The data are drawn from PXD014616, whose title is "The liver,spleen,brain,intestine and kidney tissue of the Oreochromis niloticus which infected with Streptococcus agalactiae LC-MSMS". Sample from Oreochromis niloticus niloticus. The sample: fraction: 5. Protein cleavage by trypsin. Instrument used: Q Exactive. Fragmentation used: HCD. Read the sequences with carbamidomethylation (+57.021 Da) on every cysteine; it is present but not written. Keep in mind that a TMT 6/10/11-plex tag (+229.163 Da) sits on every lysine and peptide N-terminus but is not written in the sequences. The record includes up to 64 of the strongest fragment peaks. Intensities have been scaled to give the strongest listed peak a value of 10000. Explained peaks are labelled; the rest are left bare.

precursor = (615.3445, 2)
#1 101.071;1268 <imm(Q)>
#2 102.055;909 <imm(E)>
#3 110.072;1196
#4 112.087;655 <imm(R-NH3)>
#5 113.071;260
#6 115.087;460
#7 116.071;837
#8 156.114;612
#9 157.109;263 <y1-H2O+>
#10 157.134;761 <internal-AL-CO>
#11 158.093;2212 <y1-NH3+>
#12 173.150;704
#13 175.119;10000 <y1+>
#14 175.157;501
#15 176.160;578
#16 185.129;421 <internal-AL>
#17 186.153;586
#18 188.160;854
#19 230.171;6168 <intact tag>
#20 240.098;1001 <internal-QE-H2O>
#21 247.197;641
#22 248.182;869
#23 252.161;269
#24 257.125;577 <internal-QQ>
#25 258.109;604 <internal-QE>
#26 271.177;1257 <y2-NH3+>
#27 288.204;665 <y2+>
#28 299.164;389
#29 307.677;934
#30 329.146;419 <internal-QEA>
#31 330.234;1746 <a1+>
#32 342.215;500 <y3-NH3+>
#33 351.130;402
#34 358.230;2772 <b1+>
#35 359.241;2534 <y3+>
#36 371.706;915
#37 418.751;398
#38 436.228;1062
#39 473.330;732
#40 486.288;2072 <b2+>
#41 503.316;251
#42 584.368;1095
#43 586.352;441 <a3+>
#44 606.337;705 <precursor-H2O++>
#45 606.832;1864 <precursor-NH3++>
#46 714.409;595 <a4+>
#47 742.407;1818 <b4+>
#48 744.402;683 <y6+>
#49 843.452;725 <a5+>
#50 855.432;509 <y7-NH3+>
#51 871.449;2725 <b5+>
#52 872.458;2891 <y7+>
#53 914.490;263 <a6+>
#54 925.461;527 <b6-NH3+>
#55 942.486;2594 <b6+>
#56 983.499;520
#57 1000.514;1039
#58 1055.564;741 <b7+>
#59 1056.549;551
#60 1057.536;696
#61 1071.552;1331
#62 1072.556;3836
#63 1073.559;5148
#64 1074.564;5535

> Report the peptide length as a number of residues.
It has 8 residues.

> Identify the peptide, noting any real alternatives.
QQQQEALR
Confidence: 99%

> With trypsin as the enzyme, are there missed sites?
None.

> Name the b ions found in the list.
b1, b2, b4, b5, b6 and b7.